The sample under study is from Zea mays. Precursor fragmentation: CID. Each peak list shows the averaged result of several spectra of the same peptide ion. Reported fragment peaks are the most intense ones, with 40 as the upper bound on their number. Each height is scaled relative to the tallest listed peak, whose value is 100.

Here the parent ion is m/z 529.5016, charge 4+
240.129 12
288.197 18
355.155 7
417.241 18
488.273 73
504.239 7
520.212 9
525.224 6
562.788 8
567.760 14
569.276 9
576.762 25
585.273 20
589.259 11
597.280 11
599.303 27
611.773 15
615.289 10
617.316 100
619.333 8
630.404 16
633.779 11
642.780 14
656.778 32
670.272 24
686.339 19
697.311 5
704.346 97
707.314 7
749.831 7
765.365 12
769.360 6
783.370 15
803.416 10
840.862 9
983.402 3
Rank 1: EKDELPAHMTC[Carbamidomethyl]VSEAEIR [confident, 99%]
Mods: carbamidomethylation on C11
Calculated mass: 2113.9772 Da
Matched intensity: 77%
Order not fixed by the main ion series: E1-L5, P6-A7, H8-T10, I17-R18
Peak assignments:
- y2 +IR, 288.197
- y3 +E, 417.241
- y4 +A, 488.273
- y5 +E, 617.316
- y6 +S, 704.346
- y7 +V, 803.416
- b5, 615.289
- b7 +PA, 783.370
- b10²⁺ +HMT, 576.762
- b11²⁺ +C[Carbamidomethyl], 656.778
- b13²⁺ +VS, 749.831
- y5-H2O, 599.303
- y6-H2O, 686.339
- y10-H2O²⁺, 589.259
- b2-H2O, 240.129
- b3-H2O, 355.155
- b5-H2O, 597.280
- b7-H2O, 765.365
- b10-H2O²⁺, 567.760
- b12-H2O²⁺, 697.311
- b15-H2O²⁺, 840.862